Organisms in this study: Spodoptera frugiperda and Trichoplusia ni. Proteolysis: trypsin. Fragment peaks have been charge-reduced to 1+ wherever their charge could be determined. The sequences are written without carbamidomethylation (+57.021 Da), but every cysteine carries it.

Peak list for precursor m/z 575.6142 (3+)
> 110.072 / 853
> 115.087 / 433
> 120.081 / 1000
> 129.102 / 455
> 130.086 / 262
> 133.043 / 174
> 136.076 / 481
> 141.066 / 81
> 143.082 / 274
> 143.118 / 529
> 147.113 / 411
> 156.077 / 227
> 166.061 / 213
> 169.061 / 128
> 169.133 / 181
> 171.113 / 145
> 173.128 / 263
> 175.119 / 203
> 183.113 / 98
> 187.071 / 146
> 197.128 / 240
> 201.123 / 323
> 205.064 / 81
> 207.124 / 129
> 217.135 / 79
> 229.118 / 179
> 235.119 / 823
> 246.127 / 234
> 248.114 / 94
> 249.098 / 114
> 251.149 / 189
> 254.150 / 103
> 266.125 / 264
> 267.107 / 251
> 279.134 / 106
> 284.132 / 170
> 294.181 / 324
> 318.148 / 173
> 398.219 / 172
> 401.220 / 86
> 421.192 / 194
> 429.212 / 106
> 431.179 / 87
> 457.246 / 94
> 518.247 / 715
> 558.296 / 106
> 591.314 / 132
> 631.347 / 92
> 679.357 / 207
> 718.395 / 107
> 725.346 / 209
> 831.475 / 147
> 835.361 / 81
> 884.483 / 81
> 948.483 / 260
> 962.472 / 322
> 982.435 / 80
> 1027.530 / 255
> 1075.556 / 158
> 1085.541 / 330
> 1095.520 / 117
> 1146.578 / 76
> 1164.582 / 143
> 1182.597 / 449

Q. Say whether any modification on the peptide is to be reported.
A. No reportable modification.

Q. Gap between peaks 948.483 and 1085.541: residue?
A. The gap amounts to 137.058; the matching residue is histidine (H) at residue mass 137.059.

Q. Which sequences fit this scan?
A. AAVEGDPHNYLTYFK, 0.99

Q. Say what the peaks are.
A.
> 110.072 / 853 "immonium H"
> 115.087 / 433 "a2"
> 120.081 / 1000 "immonium F"
> 129.102 / 455 "y1-H2O"
> 130.086 / 262 "y1-NH3"
> 133.043 / 174 "none"
> 136.076 / 481 "immonium Y"
> 141.066 / 81 "none"
> 143.082 / 274 "b2"
> 143.118 / 529 "none"
> 147.113 / 411 "y1"
> 156.077 / 227 "none"
> 166.061 / 213 "none"
> 169.061 / 128 "none"
> 169.133 / 181 "none"
> 171.113 / 145 "none"
> 173.128 / 263 "none"
> 175.119 / 203 "none"
> 183.113 / 98 "none"
> 187.071 / 146 "none"
> 197.128 / 240 "none"
> 201.123 / 323 "none"
> 205.064 / 81 "none"
> 207.124 / 129 "none"
> 217.135 / 79 "none"
> 229.118 / 179 "none"
> 235.119 / 823 "none"
> 246.127 / 234 "none"
> 248.114 / 94 "none"
> 249.098 / 114 "none"
> 251.149 / 189 "none"
> 254.150 / 103 "none"
> 266.125 / 264 "none"
> 267.107 / 251 "none"
> 279.134 / 106 "none"
> 284.132 / 170 "none"
> 294.181 / 324 "y2"
> 318.148 / 173 "none"
> 398.219 / 172 "none"
> 401.220 / 86 "none"
> 421.192 / 194 "none"
> 429.212 / 106 "none"
> 431.179 / 87 "none"
> 457.246 / 94 "y3"
> 518.247 / 715 "none"
> 558.296 / 106 "y4"
> 591.314 / 132 "none"
> 631.347 / 92 "none"
> 679.357 / 207 "none"
> 718.395 / 107 "none"
> 725.346 / 209 "none"
> 831.475 / 147 "none"
> 835.361 / 81 "none"
> 884.483 / 81 "none"
> 948.483 / 260 "y7"
> 962.472 / 322 "none"
> 982.435 / 80 "none"
> 1027.530 / 255 "none"
> 1075.556 / 158 "none"
> 1085.541 / 330 "y8"
> 1095.520 / 117 "none"
> 1146.578 / 76 "none"
> 1164.582 / 143 "y9-H2O"
> 1182.597 / 449 "y9"

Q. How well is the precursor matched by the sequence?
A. The error is +0.1 ppm relative to the theoretical m/z of 575.6141.

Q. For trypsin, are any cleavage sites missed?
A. It has none.

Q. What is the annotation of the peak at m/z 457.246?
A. m/z: 457.246 | Ion: y3 | Description: the last 3 residues (YFK), charge 1+